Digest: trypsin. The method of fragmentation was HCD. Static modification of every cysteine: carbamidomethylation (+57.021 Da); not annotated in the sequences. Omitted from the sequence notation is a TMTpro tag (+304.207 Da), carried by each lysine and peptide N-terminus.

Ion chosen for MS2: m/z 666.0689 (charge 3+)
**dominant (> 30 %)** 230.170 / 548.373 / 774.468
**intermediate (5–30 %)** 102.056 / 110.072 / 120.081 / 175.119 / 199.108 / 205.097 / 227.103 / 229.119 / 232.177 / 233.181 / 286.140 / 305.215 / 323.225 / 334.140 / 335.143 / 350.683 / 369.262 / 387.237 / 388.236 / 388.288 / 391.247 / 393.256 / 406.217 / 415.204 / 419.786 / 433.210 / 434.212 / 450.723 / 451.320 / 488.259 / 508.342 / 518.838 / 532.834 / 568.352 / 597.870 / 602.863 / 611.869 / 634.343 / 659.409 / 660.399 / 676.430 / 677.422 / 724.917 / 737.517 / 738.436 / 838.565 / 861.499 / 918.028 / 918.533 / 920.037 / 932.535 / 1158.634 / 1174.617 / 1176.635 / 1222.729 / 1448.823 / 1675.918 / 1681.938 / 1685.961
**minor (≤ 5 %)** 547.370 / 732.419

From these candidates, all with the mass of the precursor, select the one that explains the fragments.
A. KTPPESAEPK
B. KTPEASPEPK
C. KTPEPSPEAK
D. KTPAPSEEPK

Answer: B

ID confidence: 99%
Annotated peaks:
102.056 → imm E
199.108 → TP internal
227.103 → PE internal
305.215 → whole tag
369.262 → b1^2
419.786 → b2^2
451.320 → y1
532.834 → b4^2
548.373 → y2
568.352 → b5^2
602.863 → b6-H2O^2
611.869 → b6^2
659.409 → y3-H2O
660.399 → b7^2
677.422 → y3
724.917 → b8^2
737.517 → b1
774.468 → y4
838.565 → b2
861.499 → y5
932.535 → y6
1158.634 → y8
1222.729 → b6
1448.823 → b8